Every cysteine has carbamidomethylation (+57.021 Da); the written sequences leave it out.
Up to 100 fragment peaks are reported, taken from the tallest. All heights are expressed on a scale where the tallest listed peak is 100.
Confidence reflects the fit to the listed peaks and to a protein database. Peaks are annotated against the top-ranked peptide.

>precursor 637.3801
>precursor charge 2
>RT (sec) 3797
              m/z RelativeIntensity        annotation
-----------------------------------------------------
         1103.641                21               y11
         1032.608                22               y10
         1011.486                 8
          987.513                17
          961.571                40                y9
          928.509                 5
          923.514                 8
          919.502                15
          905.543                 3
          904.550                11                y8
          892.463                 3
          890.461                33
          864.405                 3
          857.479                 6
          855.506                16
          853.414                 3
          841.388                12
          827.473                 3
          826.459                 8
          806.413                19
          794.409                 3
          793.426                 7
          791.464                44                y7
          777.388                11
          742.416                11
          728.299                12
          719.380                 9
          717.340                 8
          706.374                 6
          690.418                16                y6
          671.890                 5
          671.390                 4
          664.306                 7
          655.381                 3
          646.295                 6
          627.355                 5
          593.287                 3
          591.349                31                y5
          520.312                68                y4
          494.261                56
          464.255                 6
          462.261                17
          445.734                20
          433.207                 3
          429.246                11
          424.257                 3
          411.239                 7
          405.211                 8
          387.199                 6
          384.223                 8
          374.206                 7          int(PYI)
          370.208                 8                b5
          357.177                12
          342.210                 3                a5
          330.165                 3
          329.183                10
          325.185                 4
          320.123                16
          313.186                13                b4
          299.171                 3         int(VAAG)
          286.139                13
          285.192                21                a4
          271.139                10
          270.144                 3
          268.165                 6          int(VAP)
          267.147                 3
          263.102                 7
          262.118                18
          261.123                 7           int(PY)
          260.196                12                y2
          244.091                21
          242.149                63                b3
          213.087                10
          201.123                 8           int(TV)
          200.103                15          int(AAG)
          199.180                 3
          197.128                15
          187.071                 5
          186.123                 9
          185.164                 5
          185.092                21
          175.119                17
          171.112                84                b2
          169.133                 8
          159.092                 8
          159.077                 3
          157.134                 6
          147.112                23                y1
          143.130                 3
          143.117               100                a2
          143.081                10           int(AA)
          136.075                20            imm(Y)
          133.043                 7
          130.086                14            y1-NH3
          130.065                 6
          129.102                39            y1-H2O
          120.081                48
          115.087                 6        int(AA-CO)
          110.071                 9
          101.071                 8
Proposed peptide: AVAAGLTVAPYIK
Confidence: confident
Modified residues: none
Monoisotopic mass: 1272.7442 Da
Error: +1.2 ppm
Explained intensity: 50%
Backbone bonds with an ion: 10 of 12
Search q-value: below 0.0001
Protein match: Cytoplasmic aconitate hydratase (A0A7M7TAC9)
Position in protein: 459-471
Species: Nasonia vitripennis

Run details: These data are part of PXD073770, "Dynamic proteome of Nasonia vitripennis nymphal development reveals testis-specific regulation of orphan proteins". Origin (species): Nasonia vitripennis. Digestion: trypsin. The experiment used Q Exactive HF as its mass spectrometer.